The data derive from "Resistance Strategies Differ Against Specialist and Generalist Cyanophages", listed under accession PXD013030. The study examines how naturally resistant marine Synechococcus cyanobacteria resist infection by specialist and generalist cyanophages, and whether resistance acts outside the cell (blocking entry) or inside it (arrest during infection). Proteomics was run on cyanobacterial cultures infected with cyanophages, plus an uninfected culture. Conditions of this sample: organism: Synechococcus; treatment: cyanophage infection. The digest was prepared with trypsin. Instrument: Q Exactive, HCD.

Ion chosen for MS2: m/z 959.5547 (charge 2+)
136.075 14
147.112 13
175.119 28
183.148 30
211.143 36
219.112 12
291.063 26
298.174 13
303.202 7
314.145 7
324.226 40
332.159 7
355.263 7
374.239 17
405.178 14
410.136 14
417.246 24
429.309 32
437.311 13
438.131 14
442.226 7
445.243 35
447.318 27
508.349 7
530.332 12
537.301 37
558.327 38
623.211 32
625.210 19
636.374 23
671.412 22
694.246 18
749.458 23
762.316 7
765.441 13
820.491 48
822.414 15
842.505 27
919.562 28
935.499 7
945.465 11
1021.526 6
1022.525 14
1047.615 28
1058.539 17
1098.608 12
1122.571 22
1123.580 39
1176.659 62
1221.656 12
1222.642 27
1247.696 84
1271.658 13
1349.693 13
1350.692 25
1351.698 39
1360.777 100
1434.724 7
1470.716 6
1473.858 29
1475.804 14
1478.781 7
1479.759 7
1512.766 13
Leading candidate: FSPLILAEQVAIVYAGVK
Match probability: 99%
Modifications: none
Chemical formula: C92H148N20O24
Calculated monoisotopic mass: 1917.0975 Da
Share of listed intensity explained: 59%
Cleavages seen: 15 of 17
Residues the ladder does not order: F1-S2, G16-V17
Explained peaks: 147.11: y1, 303.20: y3, 374.24: y4, 537.30: y5, 636.37: y6, 749.46: y7, 820.49: y8, 919.56: y9, 1047.62: y10, 1176.66: y11, 1247.70: y12, 1360.78: y13, 1473.86: y14, 842.51: y16^2, 332.16: b3, 445.24: b4, 558.33: b5, 671.41: b6, 1098.61: b10, 314.15: b3-H2O, 417.25: a4, 530.33: a5, 183.15: internal PL-CO, 211.14: internal PL, 298.17: internal SPL, 324.23: internal PLI, 437.31: internal PLIL, 442.23: internal LAEQ, 508.35: internal PLILA, 136.08: Imm-Y